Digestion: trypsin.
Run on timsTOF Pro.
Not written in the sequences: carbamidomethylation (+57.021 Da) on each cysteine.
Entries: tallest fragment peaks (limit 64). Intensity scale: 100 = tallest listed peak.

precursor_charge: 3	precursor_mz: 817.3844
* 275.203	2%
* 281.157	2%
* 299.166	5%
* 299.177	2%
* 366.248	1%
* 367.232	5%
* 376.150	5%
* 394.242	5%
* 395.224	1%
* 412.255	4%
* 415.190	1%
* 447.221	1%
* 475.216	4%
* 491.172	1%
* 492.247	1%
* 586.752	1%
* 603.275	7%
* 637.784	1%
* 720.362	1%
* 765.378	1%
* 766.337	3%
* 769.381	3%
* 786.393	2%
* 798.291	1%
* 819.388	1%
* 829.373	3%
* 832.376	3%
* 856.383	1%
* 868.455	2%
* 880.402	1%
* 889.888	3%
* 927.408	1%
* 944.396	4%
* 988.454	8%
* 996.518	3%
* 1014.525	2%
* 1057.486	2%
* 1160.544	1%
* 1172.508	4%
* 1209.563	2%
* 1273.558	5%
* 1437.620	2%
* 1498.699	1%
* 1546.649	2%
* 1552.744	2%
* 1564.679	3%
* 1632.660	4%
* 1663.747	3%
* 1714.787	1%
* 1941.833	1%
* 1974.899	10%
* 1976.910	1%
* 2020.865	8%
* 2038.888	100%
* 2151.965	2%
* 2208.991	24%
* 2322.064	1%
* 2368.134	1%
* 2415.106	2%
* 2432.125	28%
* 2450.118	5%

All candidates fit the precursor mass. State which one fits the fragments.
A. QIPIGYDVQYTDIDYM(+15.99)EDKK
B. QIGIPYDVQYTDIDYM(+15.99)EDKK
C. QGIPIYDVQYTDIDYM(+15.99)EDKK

B - QIGIPYDVQYTDIDYM(+15.99)EDKK. b and y ions with a match: 16 for A, 20 for B and 17 for C.

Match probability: 99%
Fragment assignments: y2 (275.203); b3-H2O (281.157); b3 (299.166); internal-PYD (376.150); b4-H2O (394.242); b4-NH3 (395.224); b4 (412.255); y6++ (415.190); internal-PYDV (475.216); internal-VQYT (492.247); y9++ (586.752); internal-PYDVQ (603.275); y6-CH4SO (765.378); internal-PYDVQY (766.337); b7-H2O (769.381); y6 (829.373); y13++ (832.376); b8-H2O (868.455); y7-CH4SO (880.402); y14++ (889.888); y7 (944.396); b9-H2O (996.518); b9 (1014.525); y8 (1057.486); b10-NH3 (1160.544); y9 (1172.508); y10-CH4SO (1209.563); y10 (1273.558); y12 (1564.679); y13 (1663.747); y15 (1941.833); y16-CH4SO (1974.899); y16-H2O (2020.865); y16 (2038.888); y17 (2151.965); y18 (2208.991); y19 (2322.064); precursor (2450.118)